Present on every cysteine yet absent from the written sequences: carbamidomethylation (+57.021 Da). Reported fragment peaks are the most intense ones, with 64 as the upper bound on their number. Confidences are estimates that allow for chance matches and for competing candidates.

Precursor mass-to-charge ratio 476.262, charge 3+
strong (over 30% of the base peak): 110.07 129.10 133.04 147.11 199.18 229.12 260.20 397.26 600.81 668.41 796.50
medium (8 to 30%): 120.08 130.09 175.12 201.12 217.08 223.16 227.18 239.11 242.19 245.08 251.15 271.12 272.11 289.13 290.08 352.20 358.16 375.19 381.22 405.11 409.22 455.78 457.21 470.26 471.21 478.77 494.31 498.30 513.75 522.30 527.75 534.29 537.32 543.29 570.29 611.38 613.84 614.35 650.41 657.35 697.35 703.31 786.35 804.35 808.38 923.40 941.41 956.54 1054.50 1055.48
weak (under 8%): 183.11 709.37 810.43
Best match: ILDECKGLTHLK (99%)
PTMs: only the fixed ones | Theoretical neutral mass: 1425.7650 Da | Measured neutral mass: 1425.764 Da | Residues whose order the peaks leave open: G7-L8
Identified fragments:
mz,ion
110.07,imm(H)
129.10,y1-H2O+
130.09,y1-NH3+
133.04,imm(C(cam))
147.11,y1+
199.18,a2+
201.12,internal-LD-CO
217.08,internal-DE-CO
223.16,internal-HL-CO
227.18,b2+
229.12,internal-LD
239.11,internal-TH
242.19,y2-H2O+
245.08,internal-DE
251.15,internal-HL
260.20,y2+
289.13,internal-CK
290.08,internal-EC
352.20,internal-LTH
358.16,internal-LDE
397.26,y3+
405.11,internal-DEC
409.22,internal-GLTH
470.26,p-H2O+++
478.77,y8++
498.30,y4+
534.29,y9-H2O++
543.29,y9++
600.81,y10++
657.35,y11++
668.41,y6+
796.50,y7+
956.54,y8+

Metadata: MS2 fragmentation method: HCD. The peptides are synthetic standards.